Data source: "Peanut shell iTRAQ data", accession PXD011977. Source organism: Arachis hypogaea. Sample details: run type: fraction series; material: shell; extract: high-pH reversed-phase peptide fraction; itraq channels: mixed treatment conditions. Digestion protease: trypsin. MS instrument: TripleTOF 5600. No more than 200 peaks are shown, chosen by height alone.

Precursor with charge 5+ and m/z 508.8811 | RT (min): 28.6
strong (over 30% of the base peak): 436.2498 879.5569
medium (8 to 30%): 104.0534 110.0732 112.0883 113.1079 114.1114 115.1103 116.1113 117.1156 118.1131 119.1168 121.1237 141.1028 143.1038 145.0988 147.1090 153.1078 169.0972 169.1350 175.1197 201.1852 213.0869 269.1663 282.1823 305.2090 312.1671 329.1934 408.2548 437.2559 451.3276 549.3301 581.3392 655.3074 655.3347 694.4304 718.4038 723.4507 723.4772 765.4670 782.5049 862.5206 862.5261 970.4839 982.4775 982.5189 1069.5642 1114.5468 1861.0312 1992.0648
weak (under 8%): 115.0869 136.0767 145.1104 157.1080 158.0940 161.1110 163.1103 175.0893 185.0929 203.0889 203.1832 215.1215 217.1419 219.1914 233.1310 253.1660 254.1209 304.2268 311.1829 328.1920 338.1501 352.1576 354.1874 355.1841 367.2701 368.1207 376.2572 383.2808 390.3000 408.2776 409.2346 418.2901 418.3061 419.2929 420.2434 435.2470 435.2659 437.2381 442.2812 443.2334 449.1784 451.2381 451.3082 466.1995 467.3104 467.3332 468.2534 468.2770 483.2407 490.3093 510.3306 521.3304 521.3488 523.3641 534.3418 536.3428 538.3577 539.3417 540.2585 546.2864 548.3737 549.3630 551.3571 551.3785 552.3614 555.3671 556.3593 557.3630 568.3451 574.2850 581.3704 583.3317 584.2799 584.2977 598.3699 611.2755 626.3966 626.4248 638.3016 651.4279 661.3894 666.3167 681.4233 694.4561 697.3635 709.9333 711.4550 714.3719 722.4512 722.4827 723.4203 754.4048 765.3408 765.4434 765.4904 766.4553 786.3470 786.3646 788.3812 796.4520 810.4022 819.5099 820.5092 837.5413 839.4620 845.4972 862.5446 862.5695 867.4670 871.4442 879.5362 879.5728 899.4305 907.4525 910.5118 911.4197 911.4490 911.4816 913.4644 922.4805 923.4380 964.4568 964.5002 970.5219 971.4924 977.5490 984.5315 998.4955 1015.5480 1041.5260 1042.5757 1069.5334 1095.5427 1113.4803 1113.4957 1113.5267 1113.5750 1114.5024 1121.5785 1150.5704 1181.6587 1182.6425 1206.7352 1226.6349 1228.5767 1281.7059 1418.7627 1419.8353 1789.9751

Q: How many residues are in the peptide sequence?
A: Residue count: 20.

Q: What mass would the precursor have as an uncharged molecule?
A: 2539.369 Da. Working: subtract the proton mass 1.00728 from the m/z, then multiply by 5.

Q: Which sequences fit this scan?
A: (+304.21)-MIMATNRPDVLDPALLRPGR
Reliability: 0.99

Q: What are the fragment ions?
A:
| m/z | ion |
|---|---|
| 879.5569 | y8 |
| 436.2498 | b1 |
| 118.1131 | reporter ion |
| 549.3301 | b2 |
| 115.1103 | reporter ion |
| 329.1934 | y3 |
| 116.1113 | reporter ion |
| 312.1671 | y3-NH3 |
| 305.2090 | intact tag |
| 408.2548 | a1 |
| 117.1156 | reporter ion |
| 282.1823 | internal PAL |
| 175.1197 | y1 |
| 119.1168 | reporter ion |
| 113.1079 | reporter ion |
| 114.1114 | reporter ion |
| 694.4304 | y6-NH3 |
| 782.5049 | y7 |
| 765.4670 | y7-NH3 |
| 1861.0312 | y17 |
| 1992.0648 | y18 |
| 437.2559 | b1+i |
| 581.3392 | y5-NH3 |
| 862.5261 | y8-NH3 |
| 104.0534 | M immonium |
| 711.4550 | y6 |
| 443.2334 | internal ATNR |
| 157.1080 | y1-H2O |
| 158.0940 | y1-NH3 |
| 1206.7352 | y11 |
| 598.3699 | y5 |
| 468.2770 | y4-NH3 |
| 311.1829 | y3-H2O |
| 521.3488 | a2 |
| 1789.9751 | y16 |
| 468.2534 | internal RPDV |
| 661.3894 | y12^2 |
| 871.4442 | b13-NH3^2 |
| 977.5490 | y9-NH3 |

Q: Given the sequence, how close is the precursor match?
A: Referenced to the computed m/z of 508.8880, the error is -13.5 ppm.

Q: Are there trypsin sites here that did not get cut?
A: Missed cleavages: none.